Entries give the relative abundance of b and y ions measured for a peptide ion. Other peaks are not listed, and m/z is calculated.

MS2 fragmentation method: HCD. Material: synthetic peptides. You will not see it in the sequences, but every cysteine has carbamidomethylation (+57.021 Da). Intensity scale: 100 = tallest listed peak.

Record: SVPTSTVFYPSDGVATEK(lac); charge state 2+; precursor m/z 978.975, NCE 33
187.108 5 b2
348.177 5 y2
449.224 10 y3
520.261 20 y4
573.288 3 b6
676.351 24 y6
791.378 5 y7
878.410 18 y8
975.463 100 y9
1138.526 47 y10
1285.595 56 y11
1384.663 16 y12
1485.711 8 y13
1572.743 11 y14
1673.791 4 y15

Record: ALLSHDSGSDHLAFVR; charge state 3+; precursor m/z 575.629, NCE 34
175.119 49 y1
185.128 54 b2
274.187 7 y2
298.213 8 b3
371.722 16 y6++
421.256 19 y3
429.235 2 y7++
472.751 2 y8++
492.293 100 y4
501.262 5 y9++
522.303 2 b5
544.778 15 y10++
560.755 14 b11++
602.291 31 y11++
605.377 63 y5
617.297 3 b12++
637.330 6 b6
652.815 5 b13++
670.821 47 y12++
714.337 36 y13++
724.362 10 b7
742.436 34 y6
770.879 18 y14++
827.421 2 y15++
857.463 5 y7
868.416 2 b9
944.495 7 y8
983.443 31 b10
1001.516 17 y9
1088.548 37 y10
1203.575 46 y11

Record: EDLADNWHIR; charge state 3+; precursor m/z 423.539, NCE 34
175.119 63 y1
213.135 8 y3++
245.077 8 b2
288.203 54 y2
306.174 13 y4++
363.196 17 y5++
420.709 23 y6++
425.262 100 y3
456.228 25 y7++
491.207 3 b8++
611.341 49 y4
725.384 40 y5
840.411 34 y6
911.448 21 y7

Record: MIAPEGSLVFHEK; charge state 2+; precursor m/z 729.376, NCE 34
147.113 100 y1
245.132 78 b2
276.155 11 y2
316.169 15 b3
413.214 29 y3
413.222 29 b4
560.283 40 y4
571.796 19 y10++
898.470 26 b9
916.489 27 y8
1045.531 30 y9
1045.539 30 b10
1142.584 21 y10

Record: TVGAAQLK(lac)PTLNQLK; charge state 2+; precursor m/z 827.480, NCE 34
147.113 58 y1
201.123 45 b2
258.145 25 b3
260.197 14 y2
329.182 28 b4
400.219 16 b5
407.245 100 y7++

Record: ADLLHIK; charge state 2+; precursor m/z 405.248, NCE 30
147.113 55 y1
187.071 52 b2
260.197 38 y2
300.155 19 b3
312.216 35 y5++
369.729 25 y6++
397.256 90 y3
413.239 2 b4
510.340 100 y4
550.298 14 b5
623.424 100 y5
738.451 83 y6

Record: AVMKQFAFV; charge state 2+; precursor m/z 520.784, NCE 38
118.086 82 y1
171.113 62 b2
265.155 100 y2
279.657 1 b5++
302.153 14 b3
430.248 25 b4
558.307 52 b5
611.319 3 y5
705.375 54 b6
739.414 10 y6
776.412 35 b7
870.454 6 y7
923.481 2 b8

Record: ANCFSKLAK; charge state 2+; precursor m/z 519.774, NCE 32
147.113 68 y1
186.087 70 b2
218.150 50 y2
331.234 34 y3
346.118 45 b3
347.218 2 y6++
411.202 1 b7++
427.234 92 y7++
459.329 17 y4
484.255 74 y8++
493.186 4 b4
546.361 74 y5
580.218 5 b5
693.429 94 y6
821.397 16 b7
853.460 100 y7
892.435 12 b8
967.503 5 y8

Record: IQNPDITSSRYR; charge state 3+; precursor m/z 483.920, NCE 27
242.150 14 b2
356.193 3 b3
441.743 10 y7++
499.257 3 y8++
547.783 42 y9++
604.805 100 y10++
668.834 32 y11++